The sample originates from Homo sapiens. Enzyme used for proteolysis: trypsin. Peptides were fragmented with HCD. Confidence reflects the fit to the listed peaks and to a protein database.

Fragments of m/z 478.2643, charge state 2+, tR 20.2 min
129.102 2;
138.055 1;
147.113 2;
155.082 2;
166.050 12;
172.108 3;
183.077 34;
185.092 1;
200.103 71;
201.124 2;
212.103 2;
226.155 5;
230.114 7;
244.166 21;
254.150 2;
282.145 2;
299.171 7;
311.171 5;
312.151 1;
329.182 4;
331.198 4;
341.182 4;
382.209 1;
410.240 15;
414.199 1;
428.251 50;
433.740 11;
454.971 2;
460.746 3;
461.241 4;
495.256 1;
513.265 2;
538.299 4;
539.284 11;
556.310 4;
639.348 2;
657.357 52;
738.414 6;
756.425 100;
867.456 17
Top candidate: AQVTQPSPK
Confidence: 99%
Other possibilities: nothing close
Formula: C41H70N12O14
Theoretical neutral mass: 954.5134 Da
Explained intensity: 91%
Bonds covered: 7 of 8
Measured neutral mass: 954.514 Da
Fragment annotation:
129.102 2 (y1-H2O);
138.055 1 (unassigned);
147.113 2 (y1);
155.082 2 (unassigned);
166.050 12 (unassigned);
172.108 3 (a2);
183.077 34 (b2-NH3);
185.092 1 (internal-PS);
200.103 71 (b2);
201.124 2 (internal-VT);
212.103 2 (internal-TQ-H2O);
226.155 5 (y2-H2O);
230.114 7 (internal-TQ);
244.166 21 (y2);
254.150 2 (unassigned);
282.145 2 (b3-NH3);
299.171 7 (b3);
311.171 5 (unassigned);
312.151 1 (unassigned);
329.182 4 (y6++);
331.198 4 (y3);
341.182 4 (unassigned);
382.209 1 (b4-H2O);
410.240 15 (y4-H2O);
414.199 1 (internal-TQPS);
428.251 50 (y4);
433.740 11 (y8-H2O++);
454.971 2 (unassigned);
460.746 3 (unassigned);
461.241 4 (unassigned);
495.256 1 (unassigned);
513.265 2 (unassigned);
538.299 4 (y5-H2O);
539.284 11 (y5-NH3);
556.310 4 (y5);
639.348 2 (y6-H2O);
657.357 52 (y6);
738.414 6 (y7-H2O);
756.425 100 (y7);
867.456 17 (y8-NH3)